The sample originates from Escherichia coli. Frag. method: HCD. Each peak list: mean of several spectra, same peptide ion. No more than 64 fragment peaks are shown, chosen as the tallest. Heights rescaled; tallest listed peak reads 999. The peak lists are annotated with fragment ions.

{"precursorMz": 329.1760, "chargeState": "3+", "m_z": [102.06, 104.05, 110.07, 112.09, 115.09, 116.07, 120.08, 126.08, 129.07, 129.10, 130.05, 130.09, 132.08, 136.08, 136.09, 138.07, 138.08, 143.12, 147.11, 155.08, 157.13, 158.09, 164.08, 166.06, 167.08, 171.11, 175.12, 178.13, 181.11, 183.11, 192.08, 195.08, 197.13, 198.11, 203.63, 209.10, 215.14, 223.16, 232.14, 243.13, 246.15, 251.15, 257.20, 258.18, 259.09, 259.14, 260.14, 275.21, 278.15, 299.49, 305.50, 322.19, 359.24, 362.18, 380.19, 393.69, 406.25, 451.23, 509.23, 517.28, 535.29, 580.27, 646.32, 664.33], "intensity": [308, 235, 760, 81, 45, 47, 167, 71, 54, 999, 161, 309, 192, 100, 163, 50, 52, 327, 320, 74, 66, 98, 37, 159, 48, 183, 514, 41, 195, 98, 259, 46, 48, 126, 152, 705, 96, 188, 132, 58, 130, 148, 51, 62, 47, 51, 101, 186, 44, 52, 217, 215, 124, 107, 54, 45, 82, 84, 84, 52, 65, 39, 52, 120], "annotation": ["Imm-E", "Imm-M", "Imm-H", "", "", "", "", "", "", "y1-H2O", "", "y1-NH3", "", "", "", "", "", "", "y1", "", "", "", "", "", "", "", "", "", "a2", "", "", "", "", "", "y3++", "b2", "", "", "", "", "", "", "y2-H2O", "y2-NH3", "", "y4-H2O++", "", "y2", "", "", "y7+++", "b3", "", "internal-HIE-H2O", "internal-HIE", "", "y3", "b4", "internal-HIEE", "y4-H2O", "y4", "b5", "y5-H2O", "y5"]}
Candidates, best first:
  AHIEEMKK	99%
Protein: 6-phospho-beta-glucosidase BglA (bglA, Q46829)
Organism: Escherichia coli
Residues whose order the peaks leave open: none